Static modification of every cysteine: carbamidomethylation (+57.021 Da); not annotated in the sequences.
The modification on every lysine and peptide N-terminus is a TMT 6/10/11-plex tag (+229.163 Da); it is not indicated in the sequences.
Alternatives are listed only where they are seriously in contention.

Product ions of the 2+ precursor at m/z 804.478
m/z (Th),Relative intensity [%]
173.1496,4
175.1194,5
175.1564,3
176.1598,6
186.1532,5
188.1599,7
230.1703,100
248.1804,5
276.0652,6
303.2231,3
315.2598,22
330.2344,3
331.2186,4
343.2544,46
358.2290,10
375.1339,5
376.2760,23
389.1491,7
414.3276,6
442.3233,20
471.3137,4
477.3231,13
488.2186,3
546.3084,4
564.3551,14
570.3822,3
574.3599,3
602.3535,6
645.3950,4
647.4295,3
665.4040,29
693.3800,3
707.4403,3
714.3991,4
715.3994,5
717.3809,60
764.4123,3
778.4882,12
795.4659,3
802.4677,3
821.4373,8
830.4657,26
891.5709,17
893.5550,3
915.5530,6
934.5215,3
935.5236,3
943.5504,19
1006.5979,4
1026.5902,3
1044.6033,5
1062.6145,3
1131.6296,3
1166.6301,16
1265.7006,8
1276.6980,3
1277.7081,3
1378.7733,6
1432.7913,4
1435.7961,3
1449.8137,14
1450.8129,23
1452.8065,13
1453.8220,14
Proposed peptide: LVCDLITSTK (99%)
Mods: only the fixed ones
Molecular formula: C65[13C]8H128N14[15N]2O21S
Theoretical neutral mass: 1606.9370 Da
Bond coverage: 9 of 9
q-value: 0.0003
From protein: Inositol 1,4,5-trisphosphate-gated calcium channel ITPR3 (ITPR3, Q14573)
Residues: 1736-1745
Precursor neutral mass: 1606.941 Da
Residues the ladder does not order: none
Annotated peaks: 230.1703 -> whole tag; 717.3809 -> b4; 343.2544 -> b1; 665.4040 -> y4; 830.4657 -> b5; 376.2760 -> y1; 315.2598 -> a1; 442.3233 -> b2; 943.5504 -> b6; 891.5709 -> y6; 1166.6301 -> y8; 564.3551 -> y3; 477.3231 -> y2; 778.4882 -> y5; 1265.7006 -> y9; 389.1491 -> CDL internal; 915.5530 -> a6; 414.3276 -> a2; 276.0652 -> CD internal; 602.3535 -> b3; 1044.6033 -> b7; 375.1339 -> VCD internal; 1006.5979 -> y7; 1026.5902 -> b7-H2O; 488.2186 -> VCDL internal; 802.4677 -> a5; 574.3599 -> a3; 1131.6296 -> b8; 795.4659 -> precursor-H2O++
Probably mixed in: TTNFAGILSQGLR, charge 2, m/z 803.96; its peaks: 175.1194 -> y1; 546.3084 -> b3; 693.3800 -> b4; 764.4123 -> b5; 821.4373 -> b6; 934.5215 -> b7; 1276.6980 -> y12

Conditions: Sampled organism(s): Homo sapiens. Experimental condition: material: lung tissue; clinical group: never-smoker lung adenocarcinoma without EGFR or ALK alteration; extract: tryptic peptides, high-pH reversed-phase fraction, global proteome; fraction: 20. The sample was digested using trypsin. Setup: Q Exactive, HCD.